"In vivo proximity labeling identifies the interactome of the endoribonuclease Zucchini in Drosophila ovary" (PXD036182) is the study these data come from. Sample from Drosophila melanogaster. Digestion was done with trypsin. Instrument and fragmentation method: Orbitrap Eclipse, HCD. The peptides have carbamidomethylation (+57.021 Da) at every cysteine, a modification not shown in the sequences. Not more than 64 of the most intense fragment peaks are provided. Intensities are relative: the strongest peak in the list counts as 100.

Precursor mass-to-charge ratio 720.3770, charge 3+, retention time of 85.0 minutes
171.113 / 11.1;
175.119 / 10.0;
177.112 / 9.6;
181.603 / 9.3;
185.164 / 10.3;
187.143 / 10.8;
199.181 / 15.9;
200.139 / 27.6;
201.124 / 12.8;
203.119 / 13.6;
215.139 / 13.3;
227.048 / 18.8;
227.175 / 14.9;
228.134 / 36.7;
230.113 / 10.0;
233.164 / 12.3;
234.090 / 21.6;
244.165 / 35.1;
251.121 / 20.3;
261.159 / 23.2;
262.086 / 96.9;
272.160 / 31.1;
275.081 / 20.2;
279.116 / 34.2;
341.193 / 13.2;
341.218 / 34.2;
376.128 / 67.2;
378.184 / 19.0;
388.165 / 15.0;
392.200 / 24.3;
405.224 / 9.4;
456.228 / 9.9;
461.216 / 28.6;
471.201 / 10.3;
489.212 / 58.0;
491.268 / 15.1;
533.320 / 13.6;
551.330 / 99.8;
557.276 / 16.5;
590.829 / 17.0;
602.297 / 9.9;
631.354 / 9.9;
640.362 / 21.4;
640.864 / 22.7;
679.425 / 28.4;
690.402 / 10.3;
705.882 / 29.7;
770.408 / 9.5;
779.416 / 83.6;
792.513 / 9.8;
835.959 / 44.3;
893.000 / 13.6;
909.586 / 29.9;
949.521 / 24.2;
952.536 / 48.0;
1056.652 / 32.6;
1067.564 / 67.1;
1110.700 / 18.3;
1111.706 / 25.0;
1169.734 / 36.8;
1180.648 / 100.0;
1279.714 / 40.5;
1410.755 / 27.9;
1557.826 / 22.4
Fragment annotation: 171.113 (internal LG), 199.181 (internal LI-CO), 200.139 (internal NL-CO), 227.175 (internal LI), 228.134 (internal NL), 233.164 (internal IF-CO), 234.090 (a2), 251.121 (internal FM-CO), 261.159 (internal IF), 262.086 (b2), 275.081 (internal CN), 279.116 (internal FM), 341.193 (y3), 341.218 (internal NLI), 376.128 (b3), 378.184 (internal FMV), 388.165 (internal CNL), 392.200 (internal IFM), 405.224 (internal PLGH), 461.216 (a4), 471.201 (b4-H2O), 489.212 (b4), 491.268 (internal IFMV), 551.330 (y5), 590.829 (y10²⁺), 602.297 (b5), 631.354 (y11-H2O²⁺), 640.362 (y11²⁺), 640.864 (y11²⁺ 13C), 679.425 (y6), 705.882 (y12²⁺), 770.408 (y13-H2O²⁺), 779.416 (y13²⁺), 792.513 (y7), 835.959 (y14²⁺), 949.521 (y16²⁺), 952.536 (y8), 1067.564 (y9), 1180.648 (y10), 1279.714 (y11), 1410.755 (y12), 1557.826 (y13)
Assignment: TCNLIFMVLDCLKPLGHK
Conf.: 99%
Theoretical neutral mass: 2158.1101 Da
Explained intensity: 77%
Bonds covered: 13 of 17
Precursor neutral mass: 2158.109 Da
Order taken from the database: T1-C2, P14-L15, G16-K18